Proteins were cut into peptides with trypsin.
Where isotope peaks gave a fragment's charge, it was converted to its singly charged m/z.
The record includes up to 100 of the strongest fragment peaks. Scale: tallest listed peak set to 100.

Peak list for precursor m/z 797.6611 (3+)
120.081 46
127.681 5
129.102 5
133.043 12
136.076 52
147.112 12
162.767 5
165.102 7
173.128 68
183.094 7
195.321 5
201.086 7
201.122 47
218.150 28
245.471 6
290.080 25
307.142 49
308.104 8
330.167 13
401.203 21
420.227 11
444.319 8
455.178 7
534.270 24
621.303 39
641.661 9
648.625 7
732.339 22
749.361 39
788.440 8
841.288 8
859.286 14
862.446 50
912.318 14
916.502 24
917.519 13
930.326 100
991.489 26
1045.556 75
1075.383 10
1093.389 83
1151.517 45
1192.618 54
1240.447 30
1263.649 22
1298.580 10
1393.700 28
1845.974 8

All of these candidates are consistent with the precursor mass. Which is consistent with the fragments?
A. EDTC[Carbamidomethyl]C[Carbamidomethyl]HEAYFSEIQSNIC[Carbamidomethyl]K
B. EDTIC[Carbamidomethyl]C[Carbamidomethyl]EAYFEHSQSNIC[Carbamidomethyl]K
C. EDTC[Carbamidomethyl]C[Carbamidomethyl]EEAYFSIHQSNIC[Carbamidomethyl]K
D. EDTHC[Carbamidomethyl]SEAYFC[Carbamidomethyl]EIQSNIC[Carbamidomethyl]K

Answer D: EDTHC[Carbamidomethyl]SEAYFC[Carbamidomethyl]EIQSNIC[Carbamidomethyl]K. How many b and y ions match? 8 for A, 6 for B, 6 for C and 14 for D.

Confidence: 0.99
Peak identities: {"y1": 147.112, "y2": 307.142, "y3": 420.227, "y4": 534.270, "y5": 621.303, "y6": 749.361, "y7": 862.446, "y8": 991.489, "y9": 1151.517, "y10": 1298.580, "b7": 859.286, "b8": 930.326, "b9": 1093.389, "b10": 1240.447, "y1-H2O": 129.102, "y6-NH3": 732.339, "b8-H2O": 912.318, "b9-H2O": 1075.383, "int. EA": 201.086, "int. C[Carbamidomethyl]E": 290.080, "int. FC[Carbamidomethyl]": 308.104, "imm. F": 120.081, "imm. C(cam)": 133.043, "imm. Y": 136.076}